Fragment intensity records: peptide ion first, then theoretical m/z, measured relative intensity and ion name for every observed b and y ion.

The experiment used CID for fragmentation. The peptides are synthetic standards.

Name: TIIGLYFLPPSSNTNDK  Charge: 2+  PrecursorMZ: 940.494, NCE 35
328.22|1 [b3]
376.18|1 [y3]
385.24|1 [b4]
431.70|1 [y8^2]
477.23|1 [y4]
480.23|2 [y9^2]
498.33|1 [b5]
536.77|1 [y10^2]
591.27|1 [y5]
610.30|1 [y11^2]
661.39|2 [b6]
678.31|1 [y6]
691.83|1 [y12^2]
748.38|1 [y13^2]
765.34|1 [y7]
776.89|1 [y14^2]
808.46|9 [b7]
833.43|5 [y15^2]
862.39|2 [y8]
889.97|1 [y16^2]
921.54|33 [b8]
959.44|100 [y9]
1018.60|1 [b9]
1072.53|10 [y10]
1115.65|1 [b10]
1202.68|1 [b11]
1219.60|9 [y11]
1289.71|1 [b12]
1382.66|6 [y12]
1403.76|1 [b13]
1495.74|1 [y13]
1504.80|1 [b14]
1552.76|1 [y14]
1618.85|1 [b15]
1665.85|1 [y15]
1733.87|1 [b16]

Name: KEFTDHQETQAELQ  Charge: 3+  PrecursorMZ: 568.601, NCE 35
203.11|1 [b3^2]
258.14|1 [b2]
260.16|8 [y2]
311.15|1 [b5^2]
379.68|1 [b6^2]
389.20|1 [y3]
405.21|1 [b3]
443.71|1 [b7^2]
460.24|1 [y4]
506.26|1 [b4]
508.23|1 [b8^2]
542.26|1 [y9^2]
558.75|1 [b9^2]
588.30|1 [y5]
621.29|1 [b5]
622.78|4 [b10^2]
650.29|4 [y11^2]
658.30|5 [b11^2]
689.35|1 [y6]
722.82|40 [b12^2]
723.83|44 [y12^2]
758.35|1 [b6]
779.36|100 [b13^2]
788.35|4 [y13^2]
818.39|1 [y7]
886.41|1 [b7]
946.45|1 [y8]
1015.45|1 [b8]
1083.51|1 [y9]
1116.50|1 [b9]
1244.55|1 [b10]
1299.58|1 [y11]
1444.63|1 [b12]

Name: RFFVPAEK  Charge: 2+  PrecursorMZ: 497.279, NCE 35
147.11|8 [y1]
272.16|1 [y5^2]
276.16|12 [y2]
304.18|1 [b2]
324.19|5 [b5^2]
345.69|1 [y6^2]
347.19|5 [y3]
359.71|1 [b6^2]
424.23|1 [b7^2]
444.25|56 [y4]
451.25|8 [b3]
543.31|3 [y5]
550.31|100 [b4]
647.37|3 [b5]
690.38|13 [y6]
718.40|62 [b6]
837.45|8 [y7]
847.45|97 [b7]